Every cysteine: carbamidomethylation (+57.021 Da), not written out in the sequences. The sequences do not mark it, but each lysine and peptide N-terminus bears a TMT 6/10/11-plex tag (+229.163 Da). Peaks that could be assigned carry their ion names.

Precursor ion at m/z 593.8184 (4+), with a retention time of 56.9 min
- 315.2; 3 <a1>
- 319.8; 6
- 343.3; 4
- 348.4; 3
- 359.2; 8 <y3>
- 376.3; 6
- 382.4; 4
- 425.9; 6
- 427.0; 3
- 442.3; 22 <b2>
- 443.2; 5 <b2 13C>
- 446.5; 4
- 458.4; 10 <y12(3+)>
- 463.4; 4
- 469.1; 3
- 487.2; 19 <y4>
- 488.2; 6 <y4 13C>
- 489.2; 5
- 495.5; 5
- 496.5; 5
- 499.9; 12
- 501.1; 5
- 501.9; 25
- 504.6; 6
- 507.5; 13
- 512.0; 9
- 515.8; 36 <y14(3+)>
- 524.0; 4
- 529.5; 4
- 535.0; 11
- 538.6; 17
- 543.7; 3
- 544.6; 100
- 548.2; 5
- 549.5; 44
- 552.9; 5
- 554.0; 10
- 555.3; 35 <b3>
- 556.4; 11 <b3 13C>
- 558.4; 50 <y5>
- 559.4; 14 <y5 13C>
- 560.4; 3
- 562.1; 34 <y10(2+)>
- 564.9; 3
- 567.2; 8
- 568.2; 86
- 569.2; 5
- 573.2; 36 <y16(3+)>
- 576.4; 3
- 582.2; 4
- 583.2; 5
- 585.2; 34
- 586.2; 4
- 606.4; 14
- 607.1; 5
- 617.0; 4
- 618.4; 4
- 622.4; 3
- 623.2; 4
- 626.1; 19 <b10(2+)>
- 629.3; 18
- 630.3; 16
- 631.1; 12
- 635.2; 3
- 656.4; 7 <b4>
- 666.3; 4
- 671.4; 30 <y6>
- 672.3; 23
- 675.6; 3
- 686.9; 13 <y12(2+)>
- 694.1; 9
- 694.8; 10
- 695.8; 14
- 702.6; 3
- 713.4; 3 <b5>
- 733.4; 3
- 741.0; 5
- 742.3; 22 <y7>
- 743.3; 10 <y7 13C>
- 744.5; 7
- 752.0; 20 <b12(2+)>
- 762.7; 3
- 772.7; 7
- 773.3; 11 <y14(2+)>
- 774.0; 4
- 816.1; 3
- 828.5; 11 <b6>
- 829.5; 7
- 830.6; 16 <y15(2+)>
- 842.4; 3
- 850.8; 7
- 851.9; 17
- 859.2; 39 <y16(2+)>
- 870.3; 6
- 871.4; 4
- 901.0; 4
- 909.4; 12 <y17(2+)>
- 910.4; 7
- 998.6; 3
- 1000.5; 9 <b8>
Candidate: IVITGDGDIDHDQALAQAIR, carrying a sodium ion in place of a proton (+21.982 Da) at an undetermined site
Confidence: 90%
Runners-up: n/a
Source protein: Band 4.1-like protein 2 (EPB41L2, O43491) | Residues: 958-977

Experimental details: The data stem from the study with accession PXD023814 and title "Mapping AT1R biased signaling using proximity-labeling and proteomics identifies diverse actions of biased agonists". Taxon: Homo sapiens. Conditions of this sample: material: cells (streptavidin-enriched proximity-labeled proteins); genotype: doxycycline-inducible AT1R-APEX overexpression; extract: biotin-streptavidin enrichment; method: TMT multiplexed labeling, Orbitrap. The digestion used trypsin. The fragmentation method was CID. The fragment scans are low resolution (about ±0.5 m/z).